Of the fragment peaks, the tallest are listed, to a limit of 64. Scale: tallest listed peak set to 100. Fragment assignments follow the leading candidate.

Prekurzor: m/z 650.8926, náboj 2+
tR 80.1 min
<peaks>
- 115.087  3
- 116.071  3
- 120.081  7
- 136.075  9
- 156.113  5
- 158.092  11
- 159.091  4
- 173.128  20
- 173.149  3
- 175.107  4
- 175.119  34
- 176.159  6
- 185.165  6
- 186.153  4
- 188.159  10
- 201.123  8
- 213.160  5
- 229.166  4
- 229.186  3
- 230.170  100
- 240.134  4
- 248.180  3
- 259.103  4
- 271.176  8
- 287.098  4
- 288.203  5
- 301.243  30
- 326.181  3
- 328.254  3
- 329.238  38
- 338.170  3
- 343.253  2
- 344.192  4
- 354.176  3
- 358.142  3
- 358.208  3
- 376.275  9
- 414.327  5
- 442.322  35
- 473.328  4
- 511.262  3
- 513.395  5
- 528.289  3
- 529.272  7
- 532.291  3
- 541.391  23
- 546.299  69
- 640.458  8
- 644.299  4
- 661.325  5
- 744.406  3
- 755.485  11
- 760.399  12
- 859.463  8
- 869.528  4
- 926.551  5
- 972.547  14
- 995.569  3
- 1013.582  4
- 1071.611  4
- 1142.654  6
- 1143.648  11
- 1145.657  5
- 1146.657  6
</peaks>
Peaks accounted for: [(175.119, "y1 +R"), (288.203, "y2 +L"), (546.299, "y6"), (661.325, "y7 +D"), (760.399, "y8 +V"), (859.463, "y9 +V"), (972.547, "y10 +L"), (329.238, "b1 +[TMT6plex]-V"), (442.322, "b2 +L"), (541.391, "b3 +V"), (640.458, "b4 +V"), (755.485, "b5 +D"), (869.528, "b7 +GG"), (926.551, "b8 +G"), (1013.582, "b9 +S"), (158.092, "y1-NH3"), (271.176, "y2-NH3"), (358.208, "y3-NH3"), (528.289, "y6-H2O"), (529.272, "y6-NH3"), (644.299, "y7-NH3"), (995.569, "b9-H2O"), (301.243, "a1"), (414.327, "a2"), (513.395, "a3"), (173.128, "int SL-CO"), (185.165, "int LV-CO"), (201.123, "int SL"), (213.160, "int LV"), (259.103, "int GGGS"), (287.098, "int DGGG"), (230.170, "tag ion")]
Peptide: [TMT6plex]-VLVVDGGGSLR (99%)
PTMs: a TMT 6/10/11-plex tag on the N-terminus
Monoisotopic mass: 1299.7713 Da
Precursor error: -0.5 ppm
Matched intensity: 77%
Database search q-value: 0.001
Measured neutral mass: 1299.771 Da

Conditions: Protein cleavage by trypsin. Fragment spectra were generated by HCD and measured on Q Exactive.